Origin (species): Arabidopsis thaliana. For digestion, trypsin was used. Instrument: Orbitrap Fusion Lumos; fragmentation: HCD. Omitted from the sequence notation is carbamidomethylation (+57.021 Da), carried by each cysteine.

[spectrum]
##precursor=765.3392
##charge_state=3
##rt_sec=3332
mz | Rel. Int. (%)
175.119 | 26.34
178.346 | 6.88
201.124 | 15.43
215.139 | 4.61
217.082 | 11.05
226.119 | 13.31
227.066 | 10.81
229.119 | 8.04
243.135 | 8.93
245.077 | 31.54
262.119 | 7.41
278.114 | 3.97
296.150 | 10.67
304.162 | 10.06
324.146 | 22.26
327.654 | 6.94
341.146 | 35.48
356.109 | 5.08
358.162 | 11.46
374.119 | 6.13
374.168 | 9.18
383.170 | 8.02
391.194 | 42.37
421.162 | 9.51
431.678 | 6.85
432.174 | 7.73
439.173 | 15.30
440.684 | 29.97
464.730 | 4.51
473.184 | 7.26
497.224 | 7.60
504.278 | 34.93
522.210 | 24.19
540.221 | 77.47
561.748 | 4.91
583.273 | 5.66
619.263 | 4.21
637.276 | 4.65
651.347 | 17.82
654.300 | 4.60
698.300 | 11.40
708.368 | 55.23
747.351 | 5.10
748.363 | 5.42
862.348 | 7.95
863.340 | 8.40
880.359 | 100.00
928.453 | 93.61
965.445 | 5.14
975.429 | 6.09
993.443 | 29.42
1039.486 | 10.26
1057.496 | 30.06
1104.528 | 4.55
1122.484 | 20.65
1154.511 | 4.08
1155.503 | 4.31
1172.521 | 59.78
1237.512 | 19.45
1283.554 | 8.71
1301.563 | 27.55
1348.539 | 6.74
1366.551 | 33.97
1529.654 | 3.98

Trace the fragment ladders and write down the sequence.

Precursor record: m/z 765.3392 | charge 3+ | neutral mass 2292.996 Da.

Starting from water plus a proton (19.018), the y series reads from the C-terminus:
y1 175.119: +156.101 = R
y2 304.162: +129.043 = E
y3 391.194: +87.032 = S
y4 504.278: +113.084 = L/I
y5 651.347: +147.069 = F
y6 708.368: +57.021 = G
y8 928.453: +220.085 = maybe G + Y; order not shown
y9 1057.496: +129.043 = E
y10 1172.521: +115.025 = D
y11 1301.563: +129.042 = E
Interval from the last y ion to the full peptide (MH+): 992.44 = residues left unassigned

For the b series, read from the N-terminus and start from a proton (1.007):
b2 324.146: +323.139 = maybe H + W; order not shown
b3 439.173: +115.027 = D
b4 540.221: +101.048 = T
b5 637.276: +97.055 = P
b7 880.359: +243.083 = maybe D + Q, or E + N, or G + W; order not shown
b8 993.443: +113.084 = L/I
b9 1122.484: +129.041 = E
b10 1237.512: +115.028 = D
b11 1366.551: +129.039 = E

Result: <323.139>DTP<243.083>LEDE<220.085>GFLSER, incomplete where a mass is shown. L = Leu or Ile.

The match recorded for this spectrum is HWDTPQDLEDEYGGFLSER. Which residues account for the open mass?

HW accounts for the 323.139 gap (calc. 323.138).
QD accounts for the 243.083 gap (calc. 243.086).
YG accounts for the 220.085 gap (calc. 220.085).
Its calculated mass is 2292.992 Da, and the precursor gives 2292.996.

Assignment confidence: 0.99
Peak labels: 175.119 [y1]; 201.124 [int(LS)]; 215.139 [int(LE-CO)]; 217.082 [int(DT)]; 226.119 [int(PQ)]; 227.066 [int(ED-H2O)]; 229.119 [int(DL)]; 243.135 [int(LE)]; 245.077 [int(ED)]; 262.119 [int(GGF)]; 278.114 [int(YGG)]; 296.150 [a2]; 304.162 [y2]; 324.146 [b2]; 341.146 [int(PQD)]; 356.109 [int(EDE-H2O)]; 358.162 [int(DLE)]; 374.119 [int(EDE)]; 374.168 [y3-NH3]; 383.170 [b6^2]; 391.194 [y3]; 421.162 [b3-H2O]; 431.678 [b7-H2O^2]; 432.174 [b7-NH3^2]; 439.173 [b3]; 440.684 [b7^2]; 464.730 [y8^2]; 497.224 [b8^2]; 504.278 [y4]; 522.210 [b4-H2O]; 540.221 [b4]; 561.748 [b9^2]; 583.273 [int(PQDLE)]; 619.263 [b10^2]; 637.276 [b5]; 651.347 [y5]; 698.300 [int(PQDLED)]; 708.368 [y6]; 748.363 [y7-NH3]; 862.348 [b7-H2O]; 863.340 [b7-NH3]; 880.359 [b7]; 928.453 [y8]; 965.445 [a8]; 975.429 [b8-H2O]; 993.443 [b8]; 1039.486 [y9-H2O]; 1057.496 [y9]; 1122.484 [b9]; 1154.511 [y10-H2O]; 1155.503 [y10-NH3]; 1172.521 [y10]; 1237.512 [b10]; 1283.554 [y11-H2O]; 1301.563 [y11]; 1348.539 [b11-H2O]; 1366.551 [b11]